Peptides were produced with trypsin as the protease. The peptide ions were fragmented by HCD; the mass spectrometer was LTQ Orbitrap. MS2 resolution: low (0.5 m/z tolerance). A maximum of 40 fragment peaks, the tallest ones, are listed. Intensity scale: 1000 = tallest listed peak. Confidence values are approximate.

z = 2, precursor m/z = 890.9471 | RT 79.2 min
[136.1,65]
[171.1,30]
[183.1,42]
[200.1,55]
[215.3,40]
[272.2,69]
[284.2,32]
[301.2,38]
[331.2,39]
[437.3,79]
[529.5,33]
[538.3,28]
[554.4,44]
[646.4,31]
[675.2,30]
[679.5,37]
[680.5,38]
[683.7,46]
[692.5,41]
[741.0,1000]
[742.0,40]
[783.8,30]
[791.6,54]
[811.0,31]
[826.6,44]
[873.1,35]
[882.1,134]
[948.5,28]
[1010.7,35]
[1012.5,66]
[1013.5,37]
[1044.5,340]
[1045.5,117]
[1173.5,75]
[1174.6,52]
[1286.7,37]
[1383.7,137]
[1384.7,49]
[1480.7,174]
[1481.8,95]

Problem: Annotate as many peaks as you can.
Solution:
ion	m/z
y_3 +GVR	331.2
y_5 +WE	646.4
y_9	1044.5
y_10 +E	1173.5
y_11 +L	1286.7
y_12 +P	1383.7
y_12++	692.5
y_13 +P	1480.7
y_13++	741.0
y_14++ +T	791.6
b_2 +QA	200.1
b_3 +T	301.2
b_2-NH3	183.1
b_3-NH3	284.2
precursor-H2O++	882.1
y_9 iso1	1045.5
y_10 iso1	1174.6
y_12 iso1	1384.7
y_13 iso1	1481.8

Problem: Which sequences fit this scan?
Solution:
#1 QATPPLEPEATWEGVR, probability 99%

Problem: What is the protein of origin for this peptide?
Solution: Pre-mRNA-processing factor 40 homolog A (prpf40a, Q7ZUE4), residues 650 to 665.

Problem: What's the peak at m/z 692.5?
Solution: Ion: y_12++. m/z: 692.5. Corresponds to the last 12 residues (PLEPEATWEGVR), charge 2+.